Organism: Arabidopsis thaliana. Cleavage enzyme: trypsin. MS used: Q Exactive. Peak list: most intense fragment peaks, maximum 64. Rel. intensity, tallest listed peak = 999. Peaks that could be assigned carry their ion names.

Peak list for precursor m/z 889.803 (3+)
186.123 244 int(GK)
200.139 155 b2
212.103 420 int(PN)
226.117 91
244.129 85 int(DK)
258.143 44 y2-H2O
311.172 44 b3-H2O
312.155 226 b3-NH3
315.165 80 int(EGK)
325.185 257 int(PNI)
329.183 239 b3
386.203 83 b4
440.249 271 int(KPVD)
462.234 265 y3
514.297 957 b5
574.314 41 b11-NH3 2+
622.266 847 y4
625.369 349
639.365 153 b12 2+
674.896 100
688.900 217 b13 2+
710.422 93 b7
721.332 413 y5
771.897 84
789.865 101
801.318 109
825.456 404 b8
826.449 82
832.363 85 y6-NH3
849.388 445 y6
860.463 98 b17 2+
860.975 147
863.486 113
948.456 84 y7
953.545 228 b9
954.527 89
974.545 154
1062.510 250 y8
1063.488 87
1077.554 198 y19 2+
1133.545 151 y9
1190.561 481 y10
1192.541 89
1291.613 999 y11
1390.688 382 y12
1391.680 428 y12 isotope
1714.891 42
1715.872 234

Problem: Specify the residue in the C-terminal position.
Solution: K (lysine).

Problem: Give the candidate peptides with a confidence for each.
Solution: KAEGKPVDKPNIVTGANVQVC(+57.02)WEK (near certain, 99%)

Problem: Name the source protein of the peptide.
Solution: Glutamate decarboxylase 1 (GAD1, Q42521), residues 146 to 169; the same sequence is also encoded elsewhere (other genes: 2).